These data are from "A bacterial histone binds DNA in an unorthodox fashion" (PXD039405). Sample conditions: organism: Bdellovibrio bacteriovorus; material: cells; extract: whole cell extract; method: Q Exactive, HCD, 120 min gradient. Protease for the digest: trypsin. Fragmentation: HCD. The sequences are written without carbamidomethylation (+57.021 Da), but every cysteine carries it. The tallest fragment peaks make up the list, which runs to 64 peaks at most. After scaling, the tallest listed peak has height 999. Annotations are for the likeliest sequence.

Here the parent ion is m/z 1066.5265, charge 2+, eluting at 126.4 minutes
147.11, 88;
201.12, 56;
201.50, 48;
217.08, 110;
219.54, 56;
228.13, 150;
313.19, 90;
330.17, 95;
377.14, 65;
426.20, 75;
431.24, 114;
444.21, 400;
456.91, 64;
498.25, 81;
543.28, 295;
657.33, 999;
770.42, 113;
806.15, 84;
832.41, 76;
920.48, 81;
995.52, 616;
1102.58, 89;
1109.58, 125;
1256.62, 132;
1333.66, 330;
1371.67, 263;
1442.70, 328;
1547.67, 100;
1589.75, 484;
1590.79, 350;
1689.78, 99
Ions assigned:
- y5+, 657.33
- y8+, 995.52
- y13+, 1589.75
- b4+, 444.21
- y12+, 1442.70
- b5+, 543.28
- y11+, 1371.67
- int(LN), 228.13
- y10+, 1256.62
- y9+, 1109.58
- y3+, 431.24
- y6+, 770.42
- b2+, 217.08
- b3+, 330.17
- y1+, 147.11
- b4-H2O+, 426.20
- int(DFN), 377.14
Match: TDLNVFADFNPQLPEHFK - firm
Modified residues: none
Theoretical neutral mass: 2131.0375 Da
Mass error: +0.5 ppm
Cleavages seen: 13 of 17
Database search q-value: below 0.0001
Protein: Sugar kinase (B9G79_14790, A0A1Z3NBE3)
Measured neutral mass: 2131.038 Da